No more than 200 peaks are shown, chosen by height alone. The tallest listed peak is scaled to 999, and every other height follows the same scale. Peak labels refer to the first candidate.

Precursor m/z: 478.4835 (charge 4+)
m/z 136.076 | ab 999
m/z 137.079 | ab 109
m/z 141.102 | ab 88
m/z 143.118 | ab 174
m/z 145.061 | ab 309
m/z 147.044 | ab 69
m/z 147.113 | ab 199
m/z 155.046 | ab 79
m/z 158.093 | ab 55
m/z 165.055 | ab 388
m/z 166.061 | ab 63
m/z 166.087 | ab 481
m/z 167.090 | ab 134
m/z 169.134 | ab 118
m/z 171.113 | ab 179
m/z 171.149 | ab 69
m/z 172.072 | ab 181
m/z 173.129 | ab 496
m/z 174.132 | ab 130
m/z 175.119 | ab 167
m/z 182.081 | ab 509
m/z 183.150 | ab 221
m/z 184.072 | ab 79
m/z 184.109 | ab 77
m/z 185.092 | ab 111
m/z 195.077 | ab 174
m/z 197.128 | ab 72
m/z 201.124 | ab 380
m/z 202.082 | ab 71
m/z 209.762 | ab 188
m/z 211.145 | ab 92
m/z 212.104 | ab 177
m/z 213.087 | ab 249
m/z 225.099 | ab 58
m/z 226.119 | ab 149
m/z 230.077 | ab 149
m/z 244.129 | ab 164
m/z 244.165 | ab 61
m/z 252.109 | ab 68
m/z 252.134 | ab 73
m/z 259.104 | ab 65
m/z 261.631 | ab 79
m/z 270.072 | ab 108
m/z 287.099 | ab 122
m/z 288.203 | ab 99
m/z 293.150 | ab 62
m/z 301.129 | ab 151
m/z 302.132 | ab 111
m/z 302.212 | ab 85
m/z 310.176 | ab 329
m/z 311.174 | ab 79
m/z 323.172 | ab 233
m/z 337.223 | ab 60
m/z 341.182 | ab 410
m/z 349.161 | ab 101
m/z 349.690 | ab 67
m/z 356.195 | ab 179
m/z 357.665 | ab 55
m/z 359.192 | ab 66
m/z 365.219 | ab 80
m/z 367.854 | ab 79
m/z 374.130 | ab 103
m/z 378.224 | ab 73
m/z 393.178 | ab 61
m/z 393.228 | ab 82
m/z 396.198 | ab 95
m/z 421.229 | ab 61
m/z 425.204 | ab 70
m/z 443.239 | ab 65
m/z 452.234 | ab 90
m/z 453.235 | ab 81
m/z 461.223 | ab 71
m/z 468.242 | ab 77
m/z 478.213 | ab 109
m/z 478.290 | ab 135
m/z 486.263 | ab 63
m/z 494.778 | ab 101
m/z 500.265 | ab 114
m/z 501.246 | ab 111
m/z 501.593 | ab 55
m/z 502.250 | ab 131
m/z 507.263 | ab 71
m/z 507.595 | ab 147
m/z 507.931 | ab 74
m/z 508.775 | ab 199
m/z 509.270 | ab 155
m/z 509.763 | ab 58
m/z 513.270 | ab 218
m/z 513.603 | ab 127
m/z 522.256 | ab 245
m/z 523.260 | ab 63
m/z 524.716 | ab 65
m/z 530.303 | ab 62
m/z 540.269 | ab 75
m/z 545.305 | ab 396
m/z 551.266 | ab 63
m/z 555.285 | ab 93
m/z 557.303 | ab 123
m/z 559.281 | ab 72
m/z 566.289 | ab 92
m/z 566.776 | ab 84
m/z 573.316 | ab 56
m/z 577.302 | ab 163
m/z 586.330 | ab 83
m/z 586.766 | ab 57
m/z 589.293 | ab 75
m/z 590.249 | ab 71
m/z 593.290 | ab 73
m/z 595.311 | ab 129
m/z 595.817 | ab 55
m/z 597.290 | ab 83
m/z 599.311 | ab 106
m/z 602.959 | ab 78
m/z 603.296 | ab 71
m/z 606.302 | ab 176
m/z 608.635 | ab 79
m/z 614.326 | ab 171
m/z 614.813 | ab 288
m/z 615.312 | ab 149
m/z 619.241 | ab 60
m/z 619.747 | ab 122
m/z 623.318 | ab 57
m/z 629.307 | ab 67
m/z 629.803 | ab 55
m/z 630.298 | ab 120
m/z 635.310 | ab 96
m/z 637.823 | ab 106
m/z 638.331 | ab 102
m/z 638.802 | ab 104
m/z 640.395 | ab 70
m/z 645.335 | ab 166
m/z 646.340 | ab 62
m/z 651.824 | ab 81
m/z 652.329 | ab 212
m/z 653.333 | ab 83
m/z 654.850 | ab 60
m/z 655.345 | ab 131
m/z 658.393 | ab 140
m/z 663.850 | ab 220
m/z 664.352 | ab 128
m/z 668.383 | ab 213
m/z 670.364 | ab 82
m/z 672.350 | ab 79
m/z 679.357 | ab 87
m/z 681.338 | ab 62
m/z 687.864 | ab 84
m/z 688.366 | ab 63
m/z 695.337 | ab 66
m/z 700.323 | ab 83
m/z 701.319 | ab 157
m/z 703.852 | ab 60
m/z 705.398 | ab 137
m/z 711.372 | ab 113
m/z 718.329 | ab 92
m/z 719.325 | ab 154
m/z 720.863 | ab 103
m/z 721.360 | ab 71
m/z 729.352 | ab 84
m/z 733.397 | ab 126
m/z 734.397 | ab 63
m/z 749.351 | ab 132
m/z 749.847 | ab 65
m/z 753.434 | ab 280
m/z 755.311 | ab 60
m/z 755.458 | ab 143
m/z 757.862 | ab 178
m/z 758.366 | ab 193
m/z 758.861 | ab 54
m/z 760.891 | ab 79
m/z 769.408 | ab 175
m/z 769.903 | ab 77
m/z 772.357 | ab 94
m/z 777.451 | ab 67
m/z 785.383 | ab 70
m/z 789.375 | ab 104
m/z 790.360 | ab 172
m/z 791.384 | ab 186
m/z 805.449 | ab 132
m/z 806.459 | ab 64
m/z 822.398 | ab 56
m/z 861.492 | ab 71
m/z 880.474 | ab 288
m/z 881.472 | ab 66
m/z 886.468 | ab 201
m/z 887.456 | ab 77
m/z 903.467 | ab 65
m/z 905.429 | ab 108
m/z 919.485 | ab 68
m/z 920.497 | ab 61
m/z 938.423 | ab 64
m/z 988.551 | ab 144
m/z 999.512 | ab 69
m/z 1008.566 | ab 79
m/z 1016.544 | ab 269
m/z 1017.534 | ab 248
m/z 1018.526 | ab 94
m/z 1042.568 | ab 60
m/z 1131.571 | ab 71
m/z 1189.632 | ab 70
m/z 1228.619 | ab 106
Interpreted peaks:
  182.081 y1
  310.176 y2
  425.204 y3
  522.256 y4
  261.631 y4^2
  886.468 y8
  1042.568 y9
  1189.632 y10
  663.850 y11^2
  769.408 y13^2
  513.270 y13^3
  608.635 y16^3
  145.061 b2
  259.104 b3
  374.130 b4
  638.802 b12^2
  695.337 b13^2
  293.150 y2-17
  654.850 y11-18^2
  655.345 y11-17^2
  760.891 y13-17^2
  252.134 int. PPG
  287.099 int. GND
  341.182 int. PDK
  349.161 int. PNH
  365.219 int. PPGL
  577.302 int. PPGLPD
  652.329 int. PNHFR
  136.076 Y immonium
  137.079 Y immonium isotope
  513.603 y13^3 isotope
  523.260 y4 isotope
  653.333 int. PNHFR isotope
  664.352 y11^2 isotope
Candidate: SGNDPNHFRPPGLPDKY, probability 99%
Mass error: -1.2 ppm; Share of listed intensity explained: 23%; Bond coverage: 13 of 16; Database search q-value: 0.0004; Neutral mass: 1909.905 Da; Residues the ladder does not order: P5-N6, P10-G12

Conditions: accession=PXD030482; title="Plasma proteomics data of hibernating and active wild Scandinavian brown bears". This one is from Ursus arctos arctos. Conditions of this sample: material: blood plasma (EDTA); extract: 50K MWCO filter permeate. Proteolysis was carried out with trypsin. Fragmentation by HCD; spectra measured on Q Exactive HF.